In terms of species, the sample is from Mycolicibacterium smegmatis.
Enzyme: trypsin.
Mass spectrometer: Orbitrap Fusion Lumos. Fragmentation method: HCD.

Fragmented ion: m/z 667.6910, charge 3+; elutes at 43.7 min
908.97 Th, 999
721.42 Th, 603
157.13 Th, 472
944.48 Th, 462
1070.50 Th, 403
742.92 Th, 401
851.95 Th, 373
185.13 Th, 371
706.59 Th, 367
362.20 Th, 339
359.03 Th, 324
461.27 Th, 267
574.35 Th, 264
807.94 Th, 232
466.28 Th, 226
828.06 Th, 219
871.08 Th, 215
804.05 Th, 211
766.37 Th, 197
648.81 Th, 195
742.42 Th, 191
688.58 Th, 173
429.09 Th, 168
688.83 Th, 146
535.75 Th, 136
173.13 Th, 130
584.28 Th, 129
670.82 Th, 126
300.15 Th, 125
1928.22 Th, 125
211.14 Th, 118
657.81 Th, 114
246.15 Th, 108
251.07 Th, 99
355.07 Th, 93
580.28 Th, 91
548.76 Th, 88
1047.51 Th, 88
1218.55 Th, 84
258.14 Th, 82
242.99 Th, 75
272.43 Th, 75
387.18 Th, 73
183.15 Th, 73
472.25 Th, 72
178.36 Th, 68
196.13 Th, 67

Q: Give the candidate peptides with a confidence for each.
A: IADSMGRAPGNPLFIVSQK
Chance of being right: 99%

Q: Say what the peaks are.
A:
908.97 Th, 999 y(17)++
721.42 Th, 603 y(6)
157.13 Th, 472 a(2)
944.48 Th, 462 y(18)++
1070.50 Th, 403 b(11)
742.92 Th, 401 ?
851.95 Th, 373 ?
185.13 Th, 371 b(2)
706.59 Th, 367 ?
362.20 Th, 339 y(3)
359.03 Th, 324 ?
461.27 Th, 267 y(4)
574.35 Th, 264 y(5)
807.94 Th, 232 y(15)++
466.28 Th, 226 y(8)++
828.06 Th, 219 ?
871.08 Th, 215 ?
804.05 Th, 211 ?
766.37 Th, 197 ?
648.81 Th, 195 ?
742.42 Th, 191 y(14)++
688.58 Th, 173 ?
429.09 Th, 168 ?
688.83 Th, 146 ?
535.75 Th, 136 b(11)++
173.13 Th, 130 ?
584.28 Th, 129 b(12)++
670.82 Th, 126 ?
300.15 Th, 125 b(3)
1928.22 Th, 125 ?
211.14 Th, 118 int PL
657.81 Th, 114 ?
246.15 Th, 108 ?
251.07 Th, 99 ?
355.07 Th, 93 ?
580.28 Th, 91 ?
548.76 Th, 88 ?
1047.51 Th, 88 ?
1218.55 Th, 84 ?
258.14 Th, 82 y(2)-NH3
242.99 Th, 75 ?
272.43 Th, 75 ?
387.18 Th, 73 b(4)
183.15 Th, 73 int PL-CO
472.25 Th, 72 int NPLF
178.36 Th, 68 ?
196.13 Th, 67 ?

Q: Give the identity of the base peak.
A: Peak m/z 908.97 -> y(17)++: the last 17 residues (DSMGRAPGNPLFIVSQK), charge 2+.

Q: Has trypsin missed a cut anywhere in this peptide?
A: Total missed: 1 (after R7).

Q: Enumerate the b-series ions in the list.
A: b2, b3, b4, b11 and b12.

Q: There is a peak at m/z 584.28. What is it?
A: m/z 584.28 is assigned as b(12)++, that is, the first 12 residues (IADSMGRAPGNP), charge 2+.